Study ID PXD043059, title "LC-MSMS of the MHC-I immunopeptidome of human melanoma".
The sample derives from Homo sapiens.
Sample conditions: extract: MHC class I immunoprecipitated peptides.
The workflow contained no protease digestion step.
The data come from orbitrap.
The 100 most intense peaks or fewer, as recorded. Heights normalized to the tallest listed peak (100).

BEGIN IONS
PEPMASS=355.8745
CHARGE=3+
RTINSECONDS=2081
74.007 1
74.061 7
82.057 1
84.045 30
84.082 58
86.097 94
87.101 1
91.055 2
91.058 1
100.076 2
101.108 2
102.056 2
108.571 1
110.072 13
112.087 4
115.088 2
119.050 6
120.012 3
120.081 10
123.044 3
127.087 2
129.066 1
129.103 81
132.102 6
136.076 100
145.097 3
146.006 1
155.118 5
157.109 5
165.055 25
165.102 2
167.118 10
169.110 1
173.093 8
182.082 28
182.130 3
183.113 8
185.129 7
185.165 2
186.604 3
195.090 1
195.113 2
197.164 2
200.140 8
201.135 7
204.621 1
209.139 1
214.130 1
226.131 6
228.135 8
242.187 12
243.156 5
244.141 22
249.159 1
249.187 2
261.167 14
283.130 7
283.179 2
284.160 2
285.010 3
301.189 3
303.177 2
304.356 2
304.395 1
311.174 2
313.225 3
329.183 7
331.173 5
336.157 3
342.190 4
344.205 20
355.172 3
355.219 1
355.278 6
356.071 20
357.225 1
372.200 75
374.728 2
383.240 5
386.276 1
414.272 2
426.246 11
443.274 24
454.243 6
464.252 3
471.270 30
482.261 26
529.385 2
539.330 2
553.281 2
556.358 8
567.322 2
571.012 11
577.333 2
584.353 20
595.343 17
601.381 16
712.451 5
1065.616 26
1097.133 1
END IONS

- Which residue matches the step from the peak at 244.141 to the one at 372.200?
  Spacing 128.059 -> glutamine (Q), residue mass 128.059.

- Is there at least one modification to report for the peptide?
  No.

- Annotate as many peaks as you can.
  182.082 is y1 +Y; 283.130 is y2 +T; 482.261 is y4 +KA; 595.343 is y5 +I; 244.141 is b2 +RS; 372.200 is b3 +Q; 186.604 is b3^2; 471.270 is b4 +V; 584.353 is b5 +I; 712.451 is b6 +K; 336.157 is y3-H2O; 464.252 is y4-H2O; 577.333 is y5-H2O; 226.131 is b2-H2O; 454.243 is b4-NH3; 567.322 is b5-NH3; 383.240 is b7-H2O^2; 344.205 is a3; 443.274 is a4; 556.358 is a5; 145.097 is int(AT-CO); 173.093 is int(AT); 200.140 is int(KA); 228.135 is int(QV); 242.187 is int(IK); 283.179 is int(KAT-H2O); 301.189 is int(KAT); 313.225 is int(IKA); 414.272 is int(IKAT); 74.061 is imm. T; 84.045 is imm. Q-NH3; 84.082 is imm. K-NH3; 86.097 is imm. L/I; 101.108 is imm. K; 112.087 is imm. R-NH3; 136.076 is imm. Y; 87.101 is imm. L/I+i

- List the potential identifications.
  RSQVIKATY [very strong]

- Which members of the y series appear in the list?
  y1, y2, y4 and y5.

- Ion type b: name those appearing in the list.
  b2, b3, b4, b5 and b6.